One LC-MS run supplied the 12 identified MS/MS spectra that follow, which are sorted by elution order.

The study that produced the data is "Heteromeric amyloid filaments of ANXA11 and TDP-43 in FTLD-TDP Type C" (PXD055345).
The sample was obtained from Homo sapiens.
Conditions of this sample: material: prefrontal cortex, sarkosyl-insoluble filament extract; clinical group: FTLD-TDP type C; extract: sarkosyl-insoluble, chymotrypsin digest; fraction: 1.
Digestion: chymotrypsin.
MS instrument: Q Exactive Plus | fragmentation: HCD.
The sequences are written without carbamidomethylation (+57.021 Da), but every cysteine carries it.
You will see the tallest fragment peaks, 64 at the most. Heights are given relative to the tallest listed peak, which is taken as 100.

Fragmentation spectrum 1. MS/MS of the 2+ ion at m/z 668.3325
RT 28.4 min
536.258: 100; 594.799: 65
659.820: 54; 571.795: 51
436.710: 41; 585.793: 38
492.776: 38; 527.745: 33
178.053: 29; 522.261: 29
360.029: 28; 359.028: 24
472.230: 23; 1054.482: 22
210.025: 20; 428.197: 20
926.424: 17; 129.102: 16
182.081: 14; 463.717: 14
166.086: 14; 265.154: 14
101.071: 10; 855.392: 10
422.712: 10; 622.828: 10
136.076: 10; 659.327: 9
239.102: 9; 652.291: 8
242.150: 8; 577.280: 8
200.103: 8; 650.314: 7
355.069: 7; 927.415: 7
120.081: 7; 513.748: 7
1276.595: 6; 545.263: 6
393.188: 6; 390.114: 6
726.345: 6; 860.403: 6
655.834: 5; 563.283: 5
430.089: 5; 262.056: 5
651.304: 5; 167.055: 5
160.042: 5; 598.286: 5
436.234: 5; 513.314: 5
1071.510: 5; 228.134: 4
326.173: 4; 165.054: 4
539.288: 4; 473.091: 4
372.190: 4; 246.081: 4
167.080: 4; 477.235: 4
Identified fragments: 166.086 = y1 | 265.154 = y2 | 372.190 = b6++ | 436.710 = b7++ | 472.230 = b8++ | 1071.510 = b9 | 536.258 = b9++ | 585.793 = b10++ | 598.286 = b5-NH3 | 726.345 = b6-NH3 | 855.392 = b7-NH3 | 428.197 = b7-NH3++ | 926.424 = b8-NH3 | 463.717 = b8-NH3++ | 1054.482 = b9-NH3 | 527.745 = b9-NH3++ | 577.280 = b10-NH3++ | 659.327 = parent-H2O++ | 659.820 = parent-NH3++ | 200.103 = int AQ | 228.134 = int QV | 101.071 = immonium Q | 120.081 = immonium F
Candidate: RRAACQEAQVF
Reliability: 0.95
Other contenders: nothing close
Theoretical neutral mass: 1334.6514 Da
Precursor error: -0.7 ppm
Backbone bonds with an ion: 5 of 10
Source protein: Acylglycerol kinase, mitochondrial (AGK, Q53H12)
Order taken from the database: R1-Q6

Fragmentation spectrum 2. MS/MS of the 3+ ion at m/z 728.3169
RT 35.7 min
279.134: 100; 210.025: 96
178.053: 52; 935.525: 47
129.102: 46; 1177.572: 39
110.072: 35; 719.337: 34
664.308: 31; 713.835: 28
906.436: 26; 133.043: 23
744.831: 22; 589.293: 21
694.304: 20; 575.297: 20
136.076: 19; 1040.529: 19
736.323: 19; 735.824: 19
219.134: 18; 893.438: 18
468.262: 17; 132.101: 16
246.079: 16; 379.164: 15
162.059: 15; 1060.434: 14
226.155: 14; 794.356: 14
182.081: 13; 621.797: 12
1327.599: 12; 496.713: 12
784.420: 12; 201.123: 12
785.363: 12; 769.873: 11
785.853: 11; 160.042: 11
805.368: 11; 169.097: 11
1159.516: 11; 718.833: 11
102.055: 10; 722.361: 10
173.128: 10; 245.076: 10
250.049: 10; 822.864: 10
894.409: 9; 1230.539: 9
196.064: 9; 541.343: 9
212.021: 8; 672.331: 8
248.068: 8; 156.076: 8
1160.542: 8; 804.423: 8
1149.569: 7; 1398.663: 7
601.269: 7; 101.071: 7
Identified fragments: 132.101 = y1 | 219.134 = y2 | 379.164 = y3 | 601.269 = b11++ | 694.304 = b13++ | 744.831 = b14++ | 794.356 = b15++ | 822.864 = b16++ | 201.123 = y2-H2O | 735.824 = b14-H2O++ | 736.323 = b14-NH3++ | 785.363 = b15-H2O++ | 785.853 = b15-NH3++ | 102.055 = immonium E | 133.043 = immonium C(cam)
Candidate: RAGNEKEEGETADTVGCCSL
Reliability: 0.90
Other contenders: nothing close
Theoretical neutral mass: 2181.9267 Da
Precursor error: +1.0 ppm
Backbone bonds with an ion: 8 of 19
Source protein: DNA topoisomerase 1 (TOP1, P11387)
Order taken from the database: R1-T11, A12-D13

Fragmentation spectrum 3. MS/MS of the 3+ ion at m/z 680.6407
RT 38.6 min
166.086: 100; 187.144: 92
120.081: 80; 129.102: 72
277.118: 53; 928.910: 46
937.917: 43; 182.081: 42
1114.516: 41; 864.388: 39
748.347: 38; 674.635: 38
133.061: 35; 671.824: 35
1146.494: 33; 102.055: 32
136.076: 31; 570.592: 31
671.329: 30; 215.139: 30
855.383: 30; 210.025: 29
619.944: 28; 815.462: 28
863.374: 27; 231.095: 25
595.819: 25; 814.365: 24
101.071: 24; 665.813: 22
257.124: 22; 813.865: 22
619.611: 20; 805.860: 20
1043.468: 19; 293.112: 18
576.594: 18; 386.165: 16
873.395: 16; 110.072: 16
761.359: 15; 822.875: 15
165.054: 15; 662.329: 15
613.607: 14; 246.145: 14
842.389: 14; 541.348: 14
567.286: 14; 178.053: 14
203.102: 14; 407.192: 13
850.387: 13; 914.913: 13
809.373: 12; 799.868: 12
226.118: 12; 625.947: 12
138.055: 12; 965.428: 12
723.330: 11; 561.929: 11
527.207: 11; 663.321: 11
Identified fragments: 166.086 = y1 | 527.207 = y4 | 748.347 = y13++ | 805.860 = y14++ | 863.374 = y15++ | 822.875 = b15++ | 873.395 = b16++ | 937.917 = b17++ | 277.118 = y2-H2O | 293.112 = b6-NH3++ | 813.865 = b15-H2O++ | 814.365 = b15-NH3++ | 864.388 = b16-H2O++ | 928.910 = b17-H2O++ | 102.055 = a1 | 674.635 = parent-H2O+++ | 101.071 = immonium Q | 120.081 = immonium F
Candidate: EGKDDGGQRRESPTMTEF
Reliability: 0.90
Other contenders: nothing close
Theoretical neutral mass: 2038.9014 Da
Precursor error: -0.6 ppm
Backbone bonds with an ion: 7 of 17
Source protein: 1-acyl-sn-glycerol-3-phosphate acyltransferase epsilon (AGPAT5, Q9NUQ2)
Order taken from the database: E1-K3, G6-T14

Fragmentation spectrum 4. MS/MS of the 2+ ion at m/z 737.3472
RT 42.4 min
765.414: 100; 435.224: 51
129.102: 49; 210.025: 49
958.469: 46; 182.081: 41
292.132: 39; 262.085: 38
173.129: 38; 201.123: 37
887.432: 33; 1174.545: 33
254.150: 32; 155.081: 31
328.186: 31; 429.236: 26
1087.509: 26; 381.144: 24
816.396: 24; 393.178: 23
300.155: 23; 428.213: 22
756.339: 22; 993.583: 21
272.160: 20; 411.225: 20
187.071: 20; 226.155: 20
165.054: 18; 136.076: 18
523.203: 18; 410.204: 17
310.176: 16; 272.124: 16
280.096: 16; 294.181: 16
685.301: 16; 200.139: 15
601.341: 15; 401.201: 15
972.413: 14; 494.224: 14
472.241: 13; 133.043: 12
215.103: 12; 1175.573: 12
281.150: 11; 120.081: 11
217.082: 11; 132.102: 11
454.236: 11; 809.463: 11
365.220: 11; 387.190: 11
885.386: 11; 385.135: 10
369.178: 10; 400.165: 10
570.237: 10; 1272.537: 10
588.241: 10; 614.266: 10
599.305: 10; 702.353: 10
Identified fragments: 132.102 = y1 | 702.353 = y6 | 816.396 = y7 | 887.432 = y8 | 958.469 = y9 | 1087.509 = y10 | 1174.545 = y11 | 187.071 = b2 | 300.155 = b3 | 387.190 = b4 | 369.178 = b4-H2O | 272.160 = a3
Candidate: ADLSEAANRNNDAL
Reliability: 0.99
Other contenders: nothing close
Theoretical neutral mass: 1472.6855 Da
Precursor error: -3.9 ppm
Backbone bonds with an ion: 8 of 13
Source protein: Vimentin (VIM, P08670)
Order taken from the database: A1-D2, R9-A13

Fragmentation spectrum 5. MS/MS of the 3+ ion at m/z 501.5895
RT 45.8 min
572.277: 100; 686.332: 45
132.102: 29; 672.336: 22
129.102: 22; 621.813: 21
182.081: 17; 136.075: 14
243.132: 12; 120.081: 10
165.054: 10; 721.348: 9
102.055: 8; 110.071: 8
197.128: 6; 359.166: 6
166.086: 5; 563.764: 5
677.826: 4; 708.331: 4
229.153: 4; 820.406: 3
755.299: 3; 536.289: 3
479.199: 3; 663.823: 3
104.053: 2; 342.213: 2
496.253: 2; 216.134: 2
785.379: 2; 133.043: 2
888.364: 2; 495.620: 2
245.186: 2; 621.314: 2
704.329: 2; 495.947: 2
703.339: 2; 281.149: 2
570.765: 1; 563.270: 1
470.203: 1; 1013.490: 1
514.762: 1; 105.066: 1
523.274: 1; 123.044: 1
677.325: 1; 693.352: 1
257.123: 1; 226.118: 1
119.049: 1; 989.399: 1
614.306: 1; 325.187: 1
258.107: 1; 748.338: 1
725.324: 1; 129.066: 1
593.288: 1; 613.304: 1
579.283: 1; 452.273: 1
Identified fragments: 132.102 = y1 | 359.166 = b3 | 514.762 = b9++ | 572.277 = b10++ | 621.813 = b11++ | 686.332 = b12++ | 243.132 = y2-H2O | 621.314 = y11-H2O++ | 563.270 = b10-H2O++ | 563.764 = b10-NH3++ | 613.304 = b11-NH3++ | 677.325 = b12-H2O++ | 677.826 = b12-NH3++ | 102.055 = immonium E
Candidate: RSDSQLRNADVEL
Reliability: 0.90
Other contenders: nothing close
Theoretical neutral mass: 1501.7485 Da
Precursor error: -1.2 ppm
Backbone bonds with an ion: 5 of 12
Source protein: AP-2 complex subunit alpha-2 (AP2A2, O94973)
Order taken from the database: R1-D3, S4-A9

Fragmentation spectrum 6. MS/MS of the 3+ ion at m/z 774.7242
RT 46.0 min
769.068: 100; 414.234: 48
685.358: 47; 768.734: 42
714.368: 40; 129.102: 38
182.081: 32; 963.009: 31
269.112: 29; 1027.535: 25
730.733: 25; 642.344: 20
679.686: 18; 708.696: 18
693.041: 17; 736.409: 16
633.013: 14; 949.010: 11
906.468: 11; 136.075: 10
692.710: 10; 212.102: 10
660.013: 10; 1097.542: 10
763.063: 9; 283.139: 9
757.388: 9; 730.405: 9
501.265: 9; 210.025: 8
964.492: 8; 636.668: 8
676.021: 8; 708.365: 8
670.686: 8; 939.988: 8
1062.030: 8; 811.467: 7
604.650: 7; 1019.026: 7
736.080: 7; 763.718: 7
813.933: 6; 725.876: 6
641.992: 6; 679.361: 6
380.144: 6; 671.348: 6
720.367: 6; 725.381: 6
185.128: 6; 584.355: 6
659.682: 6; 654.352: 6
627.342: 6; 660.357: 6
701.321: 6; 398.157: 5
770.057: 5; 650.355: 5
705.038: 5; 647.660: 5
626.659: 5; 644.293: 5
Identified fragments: 182.081 = y1 | 269.112 = y2 | 398.157 = y3 | 939.988 = y16++ | 1062.030 = y18++ | 1097.542 = y19++ | 714.368 = b12++ | 813.933 = b14++ | 906.468 = b16++ | 963.009 = b17++ | 1027.535 = b18++ | 380.144 = y3-H2O | 1019.026 = b18-NH3++ | 768.734 = parent-H2O+++ | 136.075 = immonium Y | 769.068 = parent-H2O+++ isotope
Candidate: KAEDEVQRERVSAKNALESY
Reliability: 0.90
Other contenders: nothing close
Theoretical neutral mass: 2321.1612 Da
Precursor error: -4.5 ppm
Backbone bonds with an ion: 9 of 19
Source protein: Heat shock 70 kDa protein 1A (HSPA1A, P0DMV8)
Order taken from the database: E3-D4, E5-S12, A13-K14, N15-A16

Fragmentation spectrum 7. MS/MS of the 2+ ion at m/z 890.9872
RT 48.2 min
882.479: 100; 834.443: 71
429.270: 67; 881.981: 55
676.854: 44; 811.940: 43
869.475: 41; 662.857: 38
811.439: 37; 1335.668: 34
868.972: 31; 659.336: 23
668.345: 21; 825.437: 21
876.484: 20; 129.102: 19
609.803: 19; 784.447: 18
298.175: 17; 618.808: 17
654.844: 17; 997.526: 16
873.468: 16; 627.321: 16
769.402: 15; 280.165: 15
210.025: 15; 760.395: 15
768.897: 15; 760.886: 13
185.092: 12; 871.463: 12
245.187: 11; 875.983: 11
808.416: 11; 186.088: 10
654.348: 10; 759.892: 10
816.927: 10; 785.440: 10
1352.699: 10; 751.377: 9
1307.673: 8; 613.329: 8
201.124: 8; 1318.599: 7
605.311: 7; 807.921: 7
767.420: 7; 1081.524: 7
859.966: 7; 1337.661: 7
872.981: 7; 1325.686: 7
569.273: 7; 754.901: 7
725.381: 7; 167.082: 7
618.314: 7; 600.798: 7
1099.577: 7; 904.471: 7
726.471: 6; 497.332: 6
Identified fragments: 245.187 = y2 | 429.270 = y4 | 997.526 = y10 | 497.332 = b4 | 784.447 = b7 | 627.321 = b12++ | 1352.699 = b13 | 676.854 = b13++ | 725.381 = b14++ | 768.897 = b15++ | 825.437 = b16++ | 605.311 = y12-H2O++ | 767.420 = b7-NH3 | 904.471 = b8-NH3 | 618.314 = b12-H2O++ | 618.808 = b12-NH3++ | 1335.668 = b13-NH3 | 668.345 = b13-NH3++ | 759.892 = b15-H2O++ | 816.927 = b16-NH3++ | 881.981 = parent-H2O++ | 882.479 = parent-NH3++ | 167.082 = int PS-H2O | 185.092 = int PS | 201.124 = int TV | 280.165 = int TVP-H2O | 298.175 = int TVP | 760.395 = b15-H2O++ isotope | 769.402 = b15++ isotope
Candidate: ALRRGTEHSGSTVPSIL
Reliability: 0.90
Other contenders: nothing close
Theoretical neutral mass: 1779.9591 Da
Precursor error: +0.4 ppm
Backbone bonds with an ion: 7 of 16
Source protein: V-type proton ATPase 116 kDa subunit a 1 (ATP6V0A1, Q93050)
Order taken from the database: A1-R4, G5-E7, H8-T12

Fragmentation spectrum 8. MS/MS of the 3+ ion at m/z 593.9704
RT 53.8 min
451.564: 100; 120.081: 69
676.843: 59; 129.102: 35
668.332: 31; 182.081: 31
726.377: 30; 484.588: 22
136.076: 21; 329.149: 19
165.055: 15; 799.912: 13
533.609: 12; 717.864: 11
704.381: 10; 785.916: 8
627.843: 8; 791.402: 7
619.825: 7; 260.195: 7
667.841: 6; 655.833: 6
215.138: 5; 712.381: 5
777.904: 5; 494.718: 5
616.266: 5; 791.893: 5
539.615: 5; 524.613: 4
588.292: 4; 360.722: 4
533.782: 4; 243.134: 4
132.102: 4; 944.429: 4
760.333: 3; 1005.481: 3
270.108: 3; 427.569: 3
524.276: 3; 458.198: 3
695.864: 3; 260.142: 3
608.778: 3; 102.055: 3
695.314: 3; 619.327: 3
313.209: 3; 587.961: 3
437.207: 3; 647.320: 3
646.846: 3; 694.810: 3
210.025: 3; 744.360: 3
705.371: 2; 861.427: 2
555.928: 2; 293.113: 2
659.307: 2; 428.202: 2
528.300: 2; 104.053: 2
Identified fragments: 182.081 = y1 | 329.149 = y2 | 608.778 = y10++ | 313.209 = b2 | 360.722 = b6++ | 619.327 = b11++ | 676.843 = b12++ | 726.377 = b13++ | 799.912 = b14++ | 533.782 = b9-NH3++ | 667.841 = b12-H2O++ | 668.332 = b12-NH3++ | 717.864 = b13-NH3++ | 791.402 = b14-NH3++ | 587.961 = parent-H2O+++ | 588.292 = parent-NH3+++ | 270.108 = int PGD | 102.055 = immonium E | 120.081 = immonium F | 136.076 = immonium Y
Candidate: RRPPGREAYPGDVFY
Reliability: 0.99
Other contenders: nothing close
Theoretical neutral mass: 1778.8853 Da
Precursor error: +2.3 ppm
Backbone bonds with an ion: 7 of 14
Source protein: ATP synthase F(1) complex subunit alpha, mitochondrial (ATP5F1A, P25705)
Order taken from the database: P3-G5, E7-G11

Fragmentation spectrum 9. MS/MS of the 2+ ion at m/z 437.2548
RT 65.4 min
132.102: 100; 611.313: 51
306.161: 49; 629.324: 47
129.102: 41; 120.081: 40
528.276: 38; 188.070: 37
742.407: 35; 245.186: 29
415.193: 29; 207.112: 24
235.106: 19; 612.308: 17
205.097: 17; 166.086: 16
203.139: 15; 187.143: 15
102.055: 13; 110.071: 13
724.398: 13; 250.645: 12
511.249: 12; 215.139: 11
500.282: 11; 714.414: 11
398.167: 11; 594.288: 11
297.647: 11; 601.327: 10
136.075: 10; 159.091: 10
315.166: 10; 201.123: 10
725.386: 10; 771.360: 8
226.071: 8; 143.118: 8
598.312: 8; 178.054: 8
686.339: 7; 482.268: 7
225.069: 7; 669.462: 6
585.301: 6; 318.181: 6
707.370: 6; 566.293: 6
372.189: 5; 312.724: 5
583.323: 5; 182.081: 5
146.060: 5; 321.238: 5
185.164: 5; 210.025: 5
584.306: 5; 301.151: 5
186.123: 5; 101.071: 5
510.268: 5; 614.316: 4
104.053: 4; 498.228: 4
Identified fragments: 132.102 = y1 | 245.186 = y2 | 186.123 = b2 | 301.151 = b3 | 415.193 = b4 | 528.276 = b5 | 629.324 = b6 | 315.166 = b6++ | 742.407 = b7 | 398.167 = b4-NH3 | 510.268 = b5-H2O | 511.249 = b5-NH3 | 611.313 = b6-H2O | 306.161 = b6-H2O++ | 724.398 = b7-H2O | 725.386 = b7-NH3 | 500.282 = a5 | 601.327 = a6 | 714.414 = a7 | 187.143 = int IT-CO | 215.139 = int IT
Candidate: KGDNITLL
Reliability: 0.95
Other contenders: nothing close
Theoretical neutral mass: 872.4967 Da
Precursor error: -1.9 ppm
Backbone bonds with an ion: 6 of 7
Source protein: Small nuclear ribonucleoprotein E (SNRPE, P62304)
Order taken from the database: K1-G2

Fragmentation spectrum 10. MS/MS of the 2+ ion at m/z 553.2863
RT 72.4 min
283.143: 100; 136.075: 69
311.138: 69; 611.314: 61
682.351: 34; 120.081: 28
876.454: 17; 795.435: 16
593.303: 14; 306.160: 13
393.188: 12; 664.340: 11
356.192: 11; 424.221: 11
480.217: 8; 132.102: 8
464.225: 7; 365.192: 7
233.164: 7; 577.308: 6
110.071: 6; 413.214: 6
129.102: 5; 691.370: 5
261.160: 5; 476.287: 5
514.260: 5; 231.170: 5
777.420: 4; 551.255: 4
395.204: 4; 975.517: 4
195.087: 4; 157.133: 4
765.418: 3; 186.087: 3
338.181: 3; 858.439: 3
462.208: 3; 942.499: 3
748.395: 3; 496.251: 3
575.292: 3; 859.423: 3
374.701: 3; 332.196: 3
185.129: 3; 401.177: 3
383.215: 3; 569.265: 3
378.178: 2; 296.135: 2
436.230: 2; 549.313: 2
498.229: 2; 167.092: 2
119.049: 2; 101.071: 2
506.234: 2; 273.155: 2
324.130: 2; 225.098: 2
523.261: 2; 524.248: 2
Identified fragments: 132.102 = y1 | 356.192 = y3 | 413.214 = y4 | 514.260 = y5 | 611.314 = y6 | 306.160 = y6++ | 682.351 = y7 | 795.435 = y8 | 942.499 = y9 | 311.138 = b2 | 424.221 = b3 | 338.181 = y3-H2O | 395.204 = y4-H2O | 496.251 = y5-H2O | 593.303 = y6-H2O | 664.340 = y7-H2O | 777.420 = y8-H2O | 283.143 = a2 | 157.133 = int IA-CO | 167.092 = int GH-CO | 185.129 = int IA | 195.087 = int GH | 225.098 = int HS | 233.164 = int FI-CO | 261.160 = int FI | 296.135 = int TGH | 332.196 = int FIA | 393.188 = int PTGH | 480.217 = int PTGHS | 110.071 = immonium H | 120.081 = immonium F | 136.075 = immonium Y
Candidate: YFIAPTGHSL
Reliability: 0.99
Other contenders: nothing close
Theoretical neutral mass: 1104.5604 Da
Precursor error: -2.1 ppm
Backbone bonds with an ion: 8 of 9
Order taken from the database: H8-S9

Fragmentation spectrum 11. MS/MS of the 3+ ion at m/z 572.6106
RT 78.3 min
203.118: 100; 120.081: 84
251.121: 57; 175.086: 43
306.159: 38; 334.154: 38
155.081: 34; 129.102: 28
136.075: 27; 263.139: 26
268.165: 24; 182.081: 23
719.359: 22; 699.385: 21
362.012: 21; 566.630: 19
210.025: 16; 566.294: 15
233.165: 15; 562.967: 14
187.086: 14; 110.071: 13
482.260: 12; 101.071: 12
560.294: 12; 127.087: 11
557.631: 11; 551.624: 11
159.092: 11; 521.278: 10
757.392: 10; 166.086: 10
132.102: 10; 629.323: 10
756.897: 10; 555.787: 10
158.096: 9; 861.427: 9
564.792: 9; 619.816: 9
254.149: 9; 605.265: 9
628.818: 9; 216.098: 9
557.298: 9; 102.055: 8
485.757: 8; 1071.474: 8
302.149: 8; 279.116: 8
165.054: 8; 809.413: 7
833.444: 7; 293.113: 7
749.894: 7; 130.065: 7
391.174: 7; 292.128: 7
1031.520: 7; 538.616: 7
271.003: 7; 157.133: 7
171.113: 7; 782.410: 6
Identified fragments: 182.081 = y1 | 605.265 = y5 | 1071.474 = y9 | 719.359 = y13++ | 279.116 = b2 | 292.128 = y2-H2O | 293.113 = y2-NH3 | 251.121 = a2 | 268.165 = int PGL | 482.260 = int PGLVD | 101.071 = immonium Q | 110.071 = immonium H | 120.081 = immonium F | 136.075 = immonium Y
Candidate: FMPGLVDTHIHASQY
Reliability: 0.90
Other contenders: nothing close
Theoretical neutral mass: 1714.8137 Da
Precursor error: -2.2 ppm
Backbone bonds with an ion: 4 of 14
Source protein: Guanine deaminase (GDA, Q9Y2T3)
Order taken from the database: F1-M2, P3-V6, D7-I10, H11-Q14

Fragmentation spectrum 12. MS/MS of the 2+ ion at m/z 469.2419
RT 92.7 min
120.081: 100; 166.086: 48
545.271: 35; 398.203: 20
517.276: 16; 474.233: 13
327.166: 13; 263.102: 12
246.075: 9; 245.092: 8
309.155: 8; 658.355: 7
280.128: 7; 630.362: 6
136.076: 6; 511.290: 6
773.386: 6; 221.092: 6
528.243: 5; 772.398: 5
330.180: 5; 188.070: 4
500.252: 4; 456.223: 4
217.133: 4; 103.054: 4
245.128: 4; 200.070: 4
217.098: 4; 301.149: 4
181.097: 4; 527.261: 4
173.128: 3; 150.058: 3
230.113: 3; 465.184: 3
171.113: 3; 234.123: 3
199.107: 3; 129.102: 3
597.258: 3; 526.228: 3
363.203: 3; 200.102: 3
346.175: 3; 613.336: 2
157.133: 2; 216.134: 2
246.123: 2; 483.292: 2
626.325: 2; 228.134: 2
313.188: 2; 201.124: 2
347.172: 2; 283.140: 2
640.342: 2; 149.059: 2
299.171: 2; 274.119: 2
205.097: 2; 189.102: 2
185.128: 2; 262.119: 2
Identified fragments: 166.086 = y1 | 280.128 = y2 | 245.128 = b2 | 346.175 = b3 | 474.233 = b4 | 545.271 = b5 | 658.355 = b6 | 772.398 = b7 | 262.119 = y2-H2O | 263.102 = y2-NH3 | 773.386 = y7-NH3 | 456.223 = b4-H2O | 527.261 = b5-H2O | 528.243 = b5-NH3 | 640.342 = b6-H2O | 217.133 = a2 | 517.276 = a5 | 630.362 = a6 | 157.133 = int AL-CO | 171.113 = int PT-CO | 181.097 = int PT-H2O | 185.128 = int AL | 199.107 = int PT | 200.102 = int QA | 228.134 = int LN | 230.113 = int TQ | 283.140 = int TQA-H2O | 299.171 = int ALN | 301.149 = int TQA | 309.155 = int PTQ-H2O | 313.188 = int QAL | 327.166 = int PTQ | 398.203 = int PTQA | 511.290 = int PTQAL | 120.081 = immonium F
Candidate: FPTQALNF
Reliability: 0.90
Other contenders: nothing close
Theoretical neutral mass: 936.4705 Da
Precursor error: -1.4 ppm
Backbone bonds with an ion: 6 of 7
Order taken from the database: F1-P2